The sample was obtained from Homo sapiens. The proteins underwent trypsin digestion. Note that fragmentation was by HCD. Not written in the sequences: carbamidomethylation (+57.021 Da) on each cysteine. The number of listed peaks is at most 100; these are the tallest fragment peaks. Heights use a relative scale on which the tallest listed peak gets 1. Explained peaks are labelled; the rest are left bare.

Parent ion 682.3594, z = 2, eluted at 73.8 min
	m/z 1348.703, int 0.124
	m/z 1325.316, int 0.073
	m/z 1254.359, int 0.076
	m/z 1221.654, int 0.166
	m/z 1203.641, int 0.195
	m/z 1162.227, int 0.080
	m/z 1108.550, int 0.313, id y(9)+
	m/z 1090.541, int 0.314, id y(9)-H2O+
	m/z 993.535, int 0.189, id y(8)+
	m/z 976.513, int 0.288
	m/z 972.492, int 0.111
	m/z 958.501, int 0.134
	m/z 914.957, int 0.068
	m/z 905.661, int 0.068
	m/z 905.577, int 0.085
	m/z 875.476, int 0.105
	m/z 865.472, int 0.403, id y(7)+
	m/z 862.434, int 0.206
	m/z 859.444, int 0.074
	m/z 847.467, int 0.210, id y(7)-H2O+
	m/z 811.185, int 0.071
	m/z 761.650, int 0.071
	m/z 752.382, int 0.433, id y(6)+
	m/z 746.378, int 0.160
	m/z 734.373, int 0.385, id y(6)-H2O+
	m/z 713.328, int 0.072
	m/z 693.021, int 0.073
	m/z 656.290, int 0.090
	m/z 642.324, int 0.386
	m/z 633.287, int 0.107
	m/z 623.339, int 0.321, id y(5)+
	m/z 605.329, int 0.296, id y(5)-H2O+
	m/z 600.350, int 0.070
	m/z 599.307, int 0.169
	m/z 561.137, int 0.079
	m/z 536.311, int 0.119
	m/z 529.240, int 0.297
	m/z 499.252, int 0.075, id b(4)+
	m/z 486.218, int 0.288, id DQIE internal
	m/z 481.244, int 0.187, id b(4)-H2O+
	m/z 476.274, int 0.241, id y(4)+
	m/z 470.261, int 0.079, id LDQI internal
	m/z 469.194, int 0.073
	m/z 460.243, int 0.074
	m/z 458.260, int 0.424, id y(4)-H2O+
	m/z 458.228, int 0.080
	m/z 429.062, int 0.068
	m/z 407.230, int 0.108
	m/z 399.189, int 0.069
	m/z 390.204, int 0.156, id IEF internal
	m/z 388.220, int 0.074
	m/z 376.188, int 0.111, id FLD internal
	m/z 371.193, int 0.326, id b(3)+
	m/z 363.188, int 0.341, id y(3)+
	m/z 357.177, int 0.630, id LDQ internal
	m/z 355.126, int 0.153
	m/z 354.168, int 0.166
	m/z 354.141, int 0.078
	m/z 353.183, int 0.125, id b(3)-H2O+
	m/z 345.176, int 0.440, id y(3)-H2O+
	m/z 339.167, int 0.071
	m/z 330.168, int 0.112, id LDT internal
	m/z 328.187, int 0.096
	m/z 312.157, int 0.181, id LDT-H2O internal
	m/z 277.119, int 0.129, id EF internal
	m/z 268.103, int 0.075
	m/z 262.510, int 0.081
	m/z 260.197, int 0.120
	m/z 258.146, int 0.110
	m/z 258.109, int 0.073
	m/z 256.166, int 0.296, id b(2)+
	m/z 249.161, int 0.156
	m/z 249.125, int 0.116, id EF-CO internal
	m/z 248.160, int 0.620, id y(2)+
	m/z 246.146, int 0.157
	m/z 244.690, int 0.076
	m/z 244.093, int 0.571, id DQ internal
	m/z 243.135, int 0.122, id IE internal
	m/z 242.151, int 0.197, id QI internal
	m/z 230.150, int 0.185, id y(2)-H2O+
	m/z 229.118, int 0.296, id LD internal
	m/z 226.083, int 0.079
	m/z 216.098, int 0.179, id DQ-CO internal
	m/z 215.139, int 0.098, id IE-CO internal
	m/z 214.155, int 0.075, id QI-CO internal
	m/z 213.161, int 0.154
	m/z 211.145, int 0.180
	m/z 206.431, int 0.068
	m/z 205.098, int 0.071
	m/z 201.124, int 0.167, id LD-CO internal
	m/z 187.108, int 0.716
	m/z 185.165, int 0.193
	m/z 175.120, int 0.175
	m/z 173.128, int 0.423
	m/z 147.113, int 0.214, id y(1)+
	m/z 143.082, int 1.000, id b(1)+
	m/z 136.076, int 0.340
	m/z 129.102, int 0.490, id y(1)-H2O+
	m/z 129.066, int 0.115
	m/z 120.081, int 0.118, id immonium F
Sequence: [Carbamyl]-VLDQIEFLDTK, probability 0.99
PTMs: carbamylation on the N-terminus; Formula: C61H98N14O21; Matched intensity: 59%; Observed mass: 1362.704 Da; Residues the ladder does not order: none